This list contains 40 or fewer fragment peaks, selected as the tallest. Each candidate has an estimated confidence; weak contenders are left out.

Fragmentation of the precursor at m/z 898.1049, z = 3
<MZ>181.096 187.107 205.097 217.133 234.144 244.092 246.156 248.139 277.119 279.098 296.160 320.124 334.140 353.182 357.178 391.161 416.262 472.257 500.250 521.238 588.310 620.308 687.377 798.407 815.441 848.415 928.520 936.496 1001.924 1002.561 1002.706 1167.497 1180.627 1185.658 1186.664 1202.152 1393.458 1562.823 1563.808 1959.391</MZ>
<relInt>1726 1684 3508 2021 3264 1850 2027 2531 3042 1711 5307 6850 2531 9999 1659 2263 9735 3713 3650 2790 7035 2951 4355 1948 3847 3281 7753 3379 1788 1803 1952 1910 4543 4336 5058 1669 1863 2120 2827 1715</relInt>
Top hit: (-17.03)-QLAGFESEADVYDVGTVLQVGDGIAR (probable, 90%)
Modifications: cyclisation to pyroglutamate on the N-terminus; Elemental formula: C118H182N30O42; Theoretical neutral mass: 2691.3028 Da; Share of listed intensity explained: 60%; Cleavages seen: 11 of 25; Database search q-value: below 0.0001; From protein: ATP synthase subunit alpha (atpA, Q8KAW8); Taxon: Chlorobaculum tepidum; Precursor neutral mass: 2691.293 Da
Assigned peaks: int. GF = 205.097 | y2 = 246.156 | int. FE = 277.119 | int. YD = 279.098 | b3 = 296.160 | int. GFE = 334.140 | b4 = 353.182 | int. DGIA = 357.178 | y4 = 416.262 | a5 = 472.257 | b5 = 500.250 | y6 = 588.310 | y7 = 687.377 | y8-NH3 = 798.407 | y8 = 815.441 | y9 = 928.520 | y12 = 1185.658 | y12 isotope = 1186.664 | y15 = 1562.823

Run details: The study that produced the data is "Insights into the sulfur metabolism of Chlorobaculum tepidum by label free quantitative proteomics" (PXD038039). In terms of species, the sample is from Chlorobaculum tepidum TLS. The sample: material: whole cell lysate; time: 40 hours post incubation. The proteins were cleaved with trypsin. The spectra were recorded with HCD fragmentation.